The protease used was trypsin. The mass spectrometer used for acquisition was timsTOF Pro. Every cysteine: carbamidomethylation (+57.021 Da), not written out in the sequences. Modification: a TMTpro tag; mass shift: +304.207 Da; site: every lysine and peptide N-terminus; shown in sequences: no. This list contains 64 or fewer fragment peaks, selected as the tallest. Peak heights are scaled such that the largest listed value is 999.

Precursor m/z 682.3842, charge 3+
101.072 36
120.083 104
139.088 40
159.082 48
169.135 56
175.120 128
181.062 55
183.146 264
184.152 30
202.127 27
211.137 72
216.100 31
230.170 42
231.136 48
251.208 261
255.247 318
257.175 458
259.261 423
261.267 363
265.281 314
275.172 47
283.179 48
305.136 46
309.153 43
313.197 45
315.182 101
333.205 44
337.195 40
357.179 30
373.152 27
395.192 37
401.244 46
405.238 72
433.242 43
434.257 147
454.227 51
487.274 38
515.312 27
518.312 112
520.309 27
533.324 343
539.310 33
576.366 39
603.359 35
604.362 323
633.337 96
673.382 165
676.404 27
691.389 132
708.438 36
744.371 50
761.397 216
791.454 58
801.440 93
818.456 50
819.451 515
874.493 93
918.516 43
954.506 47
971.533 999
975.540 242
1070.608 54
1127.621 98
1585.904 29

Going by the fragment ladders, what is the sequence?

Charge 3+ and m/z 682.3842 put the neutral mass of the precursor at 2044.131 Da.

Start at 19.018 (water plus a proton) and follow the y series from the C-terminus:
y1 175.120: +156.102 = R
y ion 518.312: +343.192 = a stretch that the mass alone does not identify
y ion 633.337: +115.025 = D
y ion 761.397: +128.060 = Q
y ion 971.533: +210.136 = a gap that could be L/I + P
y ion 1070.608: +99.075 = V
y ion 1127.621: +57.013 = G
From: last y ion; to: whole peptide (MH+); difference: 917.52 = a stretch that the mass alone does not identify

b ladder, starting at 1.007 for a proton, read from the N-terminus:
b1 434.257: +433.250 = E with the terminal +304.21
b2 533.324: +99.067 = V
b3 604.362: +71.038 = A
b4 691.389: +87.027 = S
b5 819.451: +128.062 = Q
b6 918.516: +99.065 = V
b7 975.540: +57.024 = G

Partial sequence: EVASQVGV(210.136 Da)QD(343.192 Da)R.

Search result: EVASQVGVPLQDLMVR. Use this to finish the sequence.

210.136: PL, 210.137 by calculation
343.192: LMV, 343.193 by calculation
Calculated mass 2044.131 Da; observed 2044.131 Da.

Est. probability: 99%
Peaks accounted for: 175.120 (y(1)), 518.312 (y(4)), 633.337 (y(5)), 761.397 (y(6)), 971.533 (y(8)), 1070.608 (y(9)), 1127.621 (y(10)), 434.257 (b(1)), 533.324 (b(2)), 604.362 (b(3)), 691.389 (b(4)), 819.451 (b(5)), 918.516 (b(6)), 975.540 (b(7)), 744.371 (y(6)-NH3), 954.506 (y(8)-NH3), 515.312 (b(2)-H2O), 673.382 (b(4)-H2O), 801.440 (b(5)-H2O), 576.366 (a(3)), 791.454 (a(5)), 357.179 (LQD internal), 454.227 (PLQD internal), 101.072 (immonium Q)